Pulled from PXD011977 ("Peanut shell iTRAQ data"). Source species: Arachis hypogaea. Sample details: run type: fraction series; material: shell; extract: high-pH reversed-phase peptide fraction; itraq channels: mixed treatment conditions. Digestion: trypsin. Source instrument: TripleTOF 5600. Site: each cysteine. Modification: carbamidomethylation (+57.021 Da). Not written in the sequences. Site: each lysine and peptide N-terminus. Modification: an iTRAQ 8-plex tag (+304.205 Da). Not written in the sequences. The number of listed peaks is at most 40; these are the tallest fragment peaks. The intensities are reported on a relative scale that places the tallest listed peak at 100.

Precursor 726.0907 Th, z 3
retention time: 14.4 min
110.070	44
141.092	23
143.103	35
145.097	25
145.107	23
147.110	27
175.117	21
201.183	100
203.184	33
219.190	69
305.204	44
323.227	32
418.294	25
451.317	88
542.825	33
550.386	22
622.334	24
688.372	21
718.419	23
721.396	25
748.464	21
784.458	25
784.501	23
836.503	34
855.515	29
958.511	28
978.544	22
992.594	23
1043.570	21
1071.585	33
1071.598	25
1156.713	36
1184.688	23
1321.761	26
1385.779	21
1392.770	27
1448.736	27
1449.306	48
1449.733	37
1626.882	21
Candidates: {"REEAAPLIHAAYVK": "99%"}
Elemental formula: C85[13C]14H162N26[15N]2O26
Calculated mass: 2175.2625 Da
Precursor mass error: -5.6 ppm
Intensity explained: 31%
Backbone bonds with an ion: 7 of 13
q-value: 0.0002
Neutral mass: 2175.250 Da
Residues whose order the peaks leave open: R1-P6, A11-Y12
Explained peaks:
110.070	44 "imm(H)"
141.092	23 "n/a"
143.103	35 "n/a"
145.097	25 "n/a"
145.107	23 "n/a"
147.110	27 "n/a"
175.117	21 "n/a"
201.183	100 "n/a"
203.184	33 "n/a"
219.190	69 "n/a"
305.204	44 "n/a"
323.227	32 "n/a"
418.294	25 "n/a"
451.317	88 "y1+"
542.825	33 "n/a"
550.386	22 "y2+"
622.334	24 "n/a"
688.372	21 "b10-NH3++"
718.419	23 "n/a"
721.396	25 "n/a"
748.464	21 "n/a"
784.458	25 "n/a"
784.501	23 "y4+"
836.503	34 "n/a"
855.515	29 "y5+"
958.511	28 "b6+"
978.544	22 "n/a"
992.594	23 "y6+"
1043.570	21 "n/a"
1071.585	33 "n/a"
1071.598	25 "b7+"
1156.713	36 "n/a"
1184.688	23 "b8+"
1321.761	26 "b9+"
1385.779	21 "n/a"
1392.770	27 "b10+"
1448.736	27 "n/a"
1449.306	48 "n/a"
1449.733	37 "n/a"
1626.882	21 "b12+"